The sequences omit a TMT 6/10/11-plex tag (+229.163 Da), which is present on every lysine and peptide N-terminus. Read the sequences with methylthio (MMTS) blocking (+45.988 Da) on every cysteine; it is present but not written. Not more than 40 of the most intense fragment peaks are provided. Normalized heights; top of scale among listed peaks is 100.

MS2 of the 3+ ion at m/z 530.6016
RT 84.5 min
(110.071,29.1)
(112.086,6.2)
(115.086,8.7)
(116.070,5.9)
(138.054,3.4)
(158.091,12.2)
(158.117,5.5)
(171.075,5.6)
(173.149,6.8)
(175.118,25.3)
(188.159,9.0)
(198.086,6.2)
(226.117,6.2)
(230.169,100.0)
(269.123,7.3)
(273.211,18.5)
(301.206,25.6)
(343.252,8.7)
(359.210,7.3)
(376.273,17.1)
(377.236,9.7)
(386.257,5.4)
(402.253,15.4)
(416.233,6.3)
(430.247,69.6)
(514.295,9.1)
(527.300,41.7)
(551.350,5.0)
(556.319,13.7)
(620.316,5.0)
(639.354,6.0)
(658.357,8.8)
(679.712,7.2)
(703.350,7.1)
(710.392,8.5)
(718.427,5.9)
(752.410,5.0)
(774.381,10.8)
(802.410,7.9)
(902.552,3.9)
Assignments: 175.12 y1; 620.32 y5; 301.21 b1; 430.25 b2; 527.30 b3; 752.41 b5; 158.09 y1-NH3; 556.32 y5-CH4SO; 703.35 y6-CH4SO; 273.21 a1; 402.25 a2; 112.09 R-NH3 immonium; 230.17 intact tag
Peptide candidates: {"AEPPQAM[+15.9949]NALM[+15.9949]R": "very high, 99%"}
Calculated mass: 1588.7904 Da; Matched intensity: 61%; Bond coverage: 6 of 11; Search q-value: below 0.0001; From protein: Interleukin enhancer-binding factor 3 (Ilf3, Q9JIL3); Location: 397-408; Organism: Rattus norvegicus

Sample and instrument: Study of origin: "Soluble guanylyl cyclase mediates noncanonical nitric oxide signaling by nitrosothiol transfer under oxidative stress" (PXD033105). Organisms in this study: Mus musculus and Rattus norvegicus. Digest: trypsin. Instrument used: Q Exactive HF.